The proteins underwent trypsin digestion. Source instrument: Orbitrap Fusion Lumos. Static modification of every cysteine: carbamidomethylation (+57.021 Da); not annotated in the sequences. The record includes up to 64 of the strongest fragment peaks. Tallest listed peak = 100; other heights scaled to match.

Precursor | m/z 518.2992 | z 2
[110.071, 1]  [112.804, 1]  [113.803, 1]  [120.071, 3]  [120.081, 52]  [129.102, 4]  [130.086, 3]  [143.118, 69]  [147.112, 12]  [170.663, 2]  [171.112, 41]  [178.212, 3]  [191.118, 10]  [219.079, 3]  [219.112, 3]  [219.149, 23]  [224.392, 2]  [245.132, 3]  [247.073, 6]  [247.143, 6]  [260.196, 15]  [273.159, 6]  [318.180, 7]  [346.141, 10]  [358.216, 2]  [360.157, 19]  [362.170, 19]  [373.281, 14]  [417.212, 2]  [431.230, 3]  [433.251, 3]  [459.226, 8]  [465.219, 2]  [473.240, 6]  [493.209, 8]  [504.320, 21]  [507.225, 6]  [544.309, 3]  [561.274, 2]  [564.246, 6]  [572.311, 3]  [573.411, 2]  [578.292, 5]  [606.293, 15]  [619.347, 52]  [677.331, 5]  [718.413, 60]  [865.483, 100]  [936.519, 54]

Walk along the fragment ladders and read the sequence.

Precursor record: m/z 518.2992 | charge 2+ | neutral mass 1034.584 Da.

y ions, from the C-terminus, starting at water plus a proton (19.018):
y1 147.112: +128.094 = K
y2 260.196: +113.084 = L/I
y3 373.281: +113.085 = L/I
y4 504.320: +131.039 = M
y5 619.347: +115.027 = D
y6 718.413: +99.066 = V
y7 865.483: +147.070 = F
y8 936.519: +71.036 = A
Step from the last y ion to MH+: 99.07 = V

b ions in order from the N-terminus, measured from a proton (1.007):
b2 171.112: +170.105 = tentatively A + V, or G + L/I, order unknown
b3 318.180: +147.068 = F

Sequence matched: VAFVDMLLK (theoretical mass 1034.583 Da). These steps cannot tell L from I.

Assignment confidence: 99%
Peak annotations: 147.112 = y1+; 260.196 = y2+; 373.281 = y3+; 504.320 = y4+; 619.347 = y5+; 718.413 = y6+; 865.483 = y7+; 936.519 = y8+; 171.112 = b2+; 318.180 = b3+; 129.102 = y1-H2O+; 130.086 = y1-NH3+; 143.118 = a2+; 191.118 = internal AF-CO; 219.079 = internal DM-CO; 219.112 = internal AF; 219.149 = internal FV-CO; 245.132 = internal ML; 247.073 = internal DM; 247.143 = internal FV; 346.141 = internal VDM; 358.216 = internal MLL; 360.157 = internal DML; 362.170 = internal FVD; 459.226 = internal VDML; 473.240 = internal DMLL; 493.209 = internal FVDM; 120.081 = imm(F)